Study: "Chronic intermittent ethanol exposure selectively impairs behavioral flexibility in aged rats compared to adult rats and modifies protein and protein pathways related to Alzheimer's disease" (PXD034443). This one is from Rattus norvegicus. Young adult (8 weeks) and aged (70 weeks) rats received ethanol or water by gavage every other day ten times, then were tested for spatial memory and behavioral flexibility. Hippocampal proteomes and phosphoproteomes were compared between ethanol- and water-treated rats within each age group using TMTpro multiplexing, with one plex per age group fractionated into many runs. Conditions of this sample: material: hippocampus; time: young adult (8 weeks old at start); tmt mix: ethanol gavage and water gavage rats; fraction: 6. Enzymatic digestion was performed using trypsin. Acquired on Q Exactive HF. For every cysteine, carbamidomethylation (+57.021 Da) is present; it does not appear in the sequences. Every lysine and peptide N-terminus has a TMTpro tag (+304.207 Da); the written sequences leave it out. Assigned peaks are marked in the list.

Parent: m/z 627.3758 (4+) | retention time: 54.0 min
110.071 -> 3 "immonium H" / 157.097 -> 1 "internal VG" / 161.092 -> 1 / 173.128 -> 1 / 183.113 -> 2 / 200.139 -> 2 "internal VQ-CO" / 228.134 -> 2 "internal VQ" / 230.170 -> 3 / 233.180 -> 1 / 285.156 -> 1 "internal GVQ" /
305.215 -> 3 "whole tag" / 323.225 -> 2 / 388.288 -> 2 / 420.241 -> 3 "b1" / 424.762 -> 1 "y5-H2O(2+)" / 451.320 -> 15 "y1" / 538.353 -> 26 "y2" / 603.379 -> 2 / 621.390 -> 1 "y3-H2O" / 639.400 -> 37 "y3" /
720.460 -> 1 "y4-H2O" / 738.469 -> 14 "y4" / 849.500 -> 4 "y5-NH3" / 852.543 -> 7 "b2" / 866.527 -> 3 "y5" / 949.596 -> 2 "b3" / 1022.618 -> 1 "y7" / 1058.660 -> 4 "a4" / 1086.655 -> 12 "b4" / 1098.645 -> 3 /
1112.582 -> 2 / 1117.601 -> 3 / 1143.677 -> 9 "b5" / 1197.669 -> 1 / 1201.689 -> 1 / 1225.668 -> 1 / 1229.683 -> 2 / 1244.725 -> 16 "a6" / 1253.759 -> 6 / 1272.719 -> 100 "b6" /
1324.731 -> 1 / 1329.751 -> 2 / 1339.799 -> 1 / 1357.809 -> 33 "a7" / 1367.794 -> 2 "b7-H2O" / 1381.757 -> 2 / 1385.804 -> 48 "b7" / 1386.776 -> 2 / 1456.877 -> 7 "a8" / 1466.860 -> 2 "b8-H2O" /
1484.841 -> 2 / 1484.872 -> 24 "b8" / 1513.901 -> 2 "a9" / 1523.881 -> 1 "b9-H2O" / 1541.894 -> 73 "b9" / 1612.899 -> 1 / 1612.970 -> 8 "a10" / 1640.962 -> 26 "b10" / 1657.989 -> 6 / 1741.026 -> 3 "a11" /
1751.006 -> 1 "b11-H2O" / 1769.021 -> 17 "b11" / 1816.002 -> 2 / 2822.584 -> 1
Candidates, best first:
- DKPHGEIVGVQVTSK, very strong, 99%
Modifications: only the fixed ones | Molecular formula: C93[13C]21H191N23[15N]6O32 | Theoretical neutral mass: 2505.4737 Da | Error: +0.2 ppm | Backbone bonds with an ion: 14 of 14 | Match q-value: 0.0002 | Source protein: Sterile alpha motif domain containing 9 like (Samd9l, A0A8I6AKY8) | Protein positions: 239-253 | Protein's organism: Rattus norvegicus | Neutral mass: 2505.474 Da | Order taken from the database: none